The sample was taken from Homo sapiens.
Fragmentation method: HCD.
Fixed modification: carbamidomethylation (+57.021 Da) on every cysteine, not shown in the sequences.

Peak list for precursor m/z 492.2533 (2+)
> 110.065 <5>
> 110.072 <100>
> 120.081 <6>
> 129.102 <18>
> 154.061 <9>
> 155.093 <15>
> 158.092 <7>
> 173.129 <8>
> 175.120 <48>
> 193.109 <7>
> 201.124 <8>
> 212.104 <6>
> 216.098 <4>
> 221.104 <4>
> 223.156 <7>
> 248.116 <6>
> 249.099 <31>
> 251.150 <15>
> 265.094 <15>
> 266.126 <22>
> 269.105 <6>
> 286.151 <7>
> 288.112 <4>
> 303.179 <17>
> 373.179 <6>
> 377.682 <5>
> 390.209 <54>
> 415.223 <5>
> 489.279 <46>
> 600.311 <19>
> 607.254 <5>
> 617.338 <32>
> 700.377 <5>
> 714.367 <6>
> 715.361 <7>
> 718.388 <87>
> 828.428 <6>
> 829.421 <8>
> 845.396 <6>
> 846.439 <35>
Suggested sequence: HQTQVSQR (prob. 0.99)
Calculated monoisotopic mass: 982.4944 Da
Precursor error: -2.4 ppm
Matched intensity: 74%
Protein: FAST kinase domain-containing protein 4 (TBRG4, Q969Z0)
Residues: 308-315
Protein's organism: Homo sapiens
Measured neutral mass: 982.492 Da
Stretches of unproven order: none
Annotation:
| m/z | ion |
|---|---|
| 175.120 | y1 |
| 303.179 | y2 |
| 390.209 | y3 |
| 489.279 | y4 |
| 617.338 | y5 |
| 718.388 | y6 |
| 846.439 | y7 |
| 266.126 | b2 |
| 158.092 | y1-17 |
| 286.151 | y2-17 |
| 600.311 | y5-17 |
| 700.377 | y6-18 |
| 828.428 | y7-18 |
| 829.421 | y7-17 |
| 249.099 | b2-17 |
| 216.098 | int. SQ |
| 110.072 | immonium H |